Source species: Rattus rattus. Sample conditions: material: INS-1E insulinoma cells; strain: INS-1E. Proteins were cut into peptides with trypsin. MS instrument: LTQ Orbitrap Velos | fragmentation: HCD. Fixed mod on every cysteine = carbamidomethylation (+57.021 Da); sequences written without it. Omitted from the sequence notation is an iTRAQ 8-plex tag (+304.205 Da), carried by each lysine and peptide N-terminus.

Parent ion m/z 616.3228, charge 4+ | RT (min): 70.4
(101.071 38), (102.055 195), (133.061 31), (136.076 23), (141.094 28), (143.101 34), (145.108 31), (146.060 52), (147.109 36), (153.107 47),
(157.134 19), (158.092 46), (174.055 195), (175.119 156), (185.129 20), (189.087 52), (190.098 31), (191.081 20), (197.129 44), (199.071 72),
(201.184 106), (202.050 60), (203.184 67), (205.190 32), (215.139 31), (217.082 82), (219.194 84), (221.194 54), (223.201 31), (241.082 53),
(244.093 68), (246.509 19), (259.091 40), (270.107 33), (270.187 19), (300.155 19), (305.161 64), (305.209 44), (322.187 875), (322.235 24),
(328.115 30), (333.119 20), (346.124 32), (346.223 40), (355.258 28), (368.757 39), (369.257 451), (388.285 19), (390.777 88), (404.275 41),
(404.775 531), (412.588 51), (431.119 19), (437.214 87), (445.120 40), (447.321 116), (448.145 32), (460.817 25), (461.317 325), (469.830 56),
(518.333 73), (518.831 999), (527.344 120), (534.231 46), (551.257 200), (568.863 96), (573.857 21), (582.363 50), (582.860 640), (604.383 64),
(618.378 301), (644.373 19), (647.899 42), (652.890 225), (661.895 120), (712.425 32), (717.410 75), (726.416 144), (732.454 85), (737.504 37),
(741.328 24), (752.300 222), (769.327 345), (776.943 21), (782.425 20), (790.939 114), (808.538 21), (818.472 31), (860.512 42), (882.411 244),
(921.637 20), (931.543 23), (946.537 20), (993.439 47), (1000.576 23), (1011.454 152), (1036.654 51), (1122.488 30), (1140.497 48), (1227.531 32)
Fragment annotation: 175.119 (y1), 322.187 (y2), 437.214 (y3), 551.257 (y4), 769.327 (y5), 882.411 (y6), 1011.454 (y7), 1140.497 (y8), 1227.531 (y9), 737.504 (b1), 369.257 (b1++), 808.538 (b2), 404.775 (b2++), 921.637 (b3), 461.317 (b3++), 1036.654 (b4), 518.831 (b4++), 582.860 (b5++), 618.378 (b6++), 661.895 (b7++), 726.416 (b8++), 790.939 (b9++), 158.092 (y1-NH3), 305.161 (y2-NH3), 534.231 (y4-NH3), 752.300 (y5-NH3), 993.439 (y7-H2O), 1122.488 (y8-H2O), 573.857 (b5-H2O++), 652.890 (b7-H2O++), 717.410 (b8-H2O++), 782.425 (b9-NH3++), 157.134 (AL-CO internal), 185.129 (AL internal), 189.087 (SE-CO internal), 199.071 (SE-H2O internal), 217.082 (SE internal), 241.082 (EE-H2O internal), 244.093 (DQ internal), 259.091 (EE internal), 300.155 (ALD internal), 328.115 (SEE-H2O internal), 333.119 (W(+31.99)N internal), 346.124 (SEE internal), 448.145 (W(+31.99)ND internal), 101.071 (imm. Q), 102.055 (imm. E), 305.209 (cleaved tag)
Top hit: KALDQASEEIW(+31.99)NDFR
Confidence: good, 90%
Mods: dioxidation on W11 | Formula: C94[13C]14H168N28[15N]2O35 | Monoisotopic mass: 2461.2699 Da | Precursor mass error: -3.2 ppm | Share of listed intensity explained: 75% | Bonds covered: 14 of 14 | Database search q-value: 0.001